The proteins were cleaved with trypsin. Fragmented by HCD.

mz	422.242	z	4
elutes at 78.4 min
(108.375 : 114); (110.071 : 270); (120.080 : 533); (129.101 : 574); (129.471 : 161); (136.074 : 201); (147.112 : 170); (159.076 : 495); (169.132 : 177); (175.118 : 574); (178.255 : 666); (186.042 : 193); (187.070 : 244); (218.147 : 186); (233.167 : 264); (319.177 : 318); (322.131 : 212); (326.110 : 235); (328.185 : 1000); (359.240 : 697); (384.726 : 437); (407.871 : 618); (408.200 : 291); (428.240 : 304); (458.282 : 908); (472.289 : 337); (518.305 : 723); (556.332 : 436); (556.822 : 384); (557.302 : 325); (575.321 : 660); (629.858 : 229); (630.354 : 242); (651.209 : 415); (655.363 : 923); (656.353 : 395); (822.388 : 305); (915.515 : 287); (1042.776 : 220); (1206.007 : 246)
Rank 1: DAIKFPVFIHSQKR
Reliability: 99%
Also possible: none found
Mods: none
Matched intensity: 48%
Backbone bonds with an ion: 8 of 13
Labelled peaks:
175.118,y1
518.305,y4
655.363,y5
328.185,y5++
384.726,y6++
915.515,y7
629.858,y10++
187.070,b2
575.321,b5
319.177,y5-H2O++
557.302,b5-H2O
159.076,a2
472.289,internal KFPV
110.071,immonium H
120.080,immonium F
630.354,y10++ M+1